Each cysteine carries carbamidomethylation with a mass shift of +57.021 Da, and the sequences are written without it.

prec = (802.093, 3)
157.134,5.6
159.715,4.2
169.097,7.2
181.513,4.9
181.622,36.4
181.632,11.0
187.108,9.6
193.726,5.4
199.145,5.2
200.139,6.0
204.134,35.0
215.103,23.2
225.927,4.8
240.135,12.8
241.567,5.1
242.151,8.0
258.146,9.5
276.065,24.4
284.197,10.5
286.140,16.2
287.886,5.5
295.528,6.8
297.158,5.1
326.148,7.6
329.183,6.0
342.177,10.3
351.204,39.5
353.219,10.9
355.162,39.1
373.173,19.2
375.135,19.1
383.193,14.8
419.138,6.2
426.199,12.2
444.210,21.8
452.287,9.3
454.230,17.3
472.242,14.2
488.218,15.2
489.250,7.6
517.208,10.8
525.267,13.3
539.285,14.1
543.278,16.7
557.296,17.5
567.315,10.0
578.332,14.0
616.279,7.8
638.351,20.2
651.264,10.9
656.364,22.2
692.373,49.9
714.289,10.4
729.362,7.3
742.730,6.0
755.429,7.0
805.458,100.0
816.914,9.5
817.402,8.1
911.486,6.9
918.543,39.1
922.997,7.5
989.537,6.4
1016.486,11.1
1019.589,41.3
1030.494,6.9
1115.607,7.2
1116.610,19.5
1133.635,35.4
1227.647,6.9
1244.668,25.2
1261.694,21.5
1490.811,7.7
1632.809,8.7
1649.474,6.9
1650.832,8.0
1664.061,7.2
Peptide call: VDASVALVCDIQNTIINNLFGK - 0.99
Theoretical neutral mass: 2403.2468 Da
Explained intensity: 68%
Bonds covered: 17 of 21
Explained peaks: 805.458 (y(7)+), 692.373 (y(6)+), 1019.589 (y(9)+), 351.204 (y(3)+), 355.162 (b(4)-H2O+), 918.543 (y(8)+), 1133.635 (y(10)+), 204.134 (y(2)+), 1244.668 (y(11)-NH3+), 276.065 (CD internal), 215.103 (b(2)+), 656.364 (b(7)+), 1261.694 (y(11)+), 638.351 (b(7)-H2O+), 1116.610 (y(10)-NH3+), 373.173 (b(4)+), 375.135 (VCD internal), 454.230 (b(5)-H2O+), 543.278 (b(6)+), 286.140 (b(3)+), 488.218 (LVCD internal), 472.242 (b(5)+), 578.332 (y(5)+), 525.267 (b(6)-H2O+), 517.208 (CDIQ internal), 284.197 (VAL internal), 342.177 (INN internal), 567.315 (y(10)++), 187.108 (a(2)+), 258.146 (a(3)+), 816.914 (y(14)-NH3++), 1632.809 (y(14)-NH3+), 242.151 (IQ internal), 489.250 (NNLF internal), 755.429 (b(8)+), 1030.494 (b(10)+), 329.183 (NTI internal)

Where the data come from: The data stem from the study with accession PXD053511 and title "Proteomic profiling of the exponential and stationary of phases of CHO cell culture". The sample material stems from Cricetulus griseus. A non-antibody-producing CHO-K1GS cell line was grown in shake flasks to compare the proteome of exponential and stationary growth phases. Cells were harvested at 96 h (exponential, n = 4 flasks) and at 168 h (stationary, n = 4 flasks) after seeding. The protease here was trypsin. The instrument was Orbitrap Eclipse, and the fragmentation method was HCD.